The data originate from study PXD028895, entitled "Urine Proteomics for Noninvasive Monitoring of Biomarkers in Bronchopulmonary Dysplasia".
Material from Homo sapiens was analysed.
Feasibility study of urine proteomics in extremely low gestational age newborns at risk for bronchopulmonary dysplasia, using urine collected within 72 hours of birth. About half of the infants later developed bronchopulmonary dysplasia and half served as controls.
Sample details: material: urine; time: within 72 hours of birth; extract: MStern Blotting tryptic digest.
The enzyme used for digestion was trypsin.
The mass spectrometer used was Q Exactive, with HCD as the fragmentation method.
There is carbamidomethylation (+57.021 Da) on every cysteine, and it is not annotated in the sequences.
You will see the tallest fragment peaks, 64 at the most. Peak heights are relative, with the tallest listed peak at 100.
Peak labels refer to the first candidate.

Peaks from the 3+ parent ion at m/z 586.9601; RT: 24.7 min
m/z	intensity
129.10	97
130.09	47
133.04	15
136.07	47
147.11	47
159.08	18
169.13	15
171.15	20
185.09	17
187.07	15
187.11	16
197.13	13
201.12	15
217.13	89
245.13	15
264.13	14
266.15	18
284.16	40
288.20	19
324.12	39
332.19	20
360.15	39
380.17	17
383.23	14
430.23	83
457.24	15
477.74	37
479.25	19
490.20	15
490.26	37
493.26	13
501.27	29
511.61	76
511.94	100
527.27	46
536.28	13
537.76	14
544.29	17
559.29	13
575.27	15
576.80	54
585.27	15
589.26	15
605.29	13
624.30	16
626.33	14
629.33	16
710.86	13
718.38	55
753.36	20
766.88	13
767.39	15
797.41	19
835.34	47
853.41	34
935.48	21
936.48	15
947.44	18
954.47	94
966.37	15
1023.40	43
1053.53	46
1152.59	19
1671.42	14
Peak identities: y1+ +K (147.11) | y4+ +PGE (430.23) | y5+ +A (501.27) | y6+ +Q (629.33) | y8+ +SH (853.41) | y9+ +T (954.47) | y9++ (477.74) | y10+ +V (1053.53) | y10++ (527.27) | y11+ +V (1152.59) | y11++ (576.80) | y12++ +V (626.33) | y14++ +PS (718.38) | y14+++ (479.25) | y15+++ +P (511.61) | b3+ +[Gln->pyro-Glu]-QDP (324.12) | y1-H2O+ (129.10) | y1-NH3+ (130.09) | b5-H2O+ (490.20) | b6-H2O+ (589.26) | int. PSV-H2O (266.15) | int. PSV (284.16) | int. PSVV (383.23) | y15+++ M+1 (511.94)
Candidate sequences:
1. [Gln->pyro-Glu]-QDPPSVVVTSHQAPGEK | 99%
Chemical formula: C76H119N21O27
Monoisotopic mass: 1757.8584 Da
Intensity explained: 56%
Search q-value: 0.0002
Protein's organism: Homo sapiens
Order not shown by the fragments: Q1-D2, P4-S5, S10-H11, P14-E16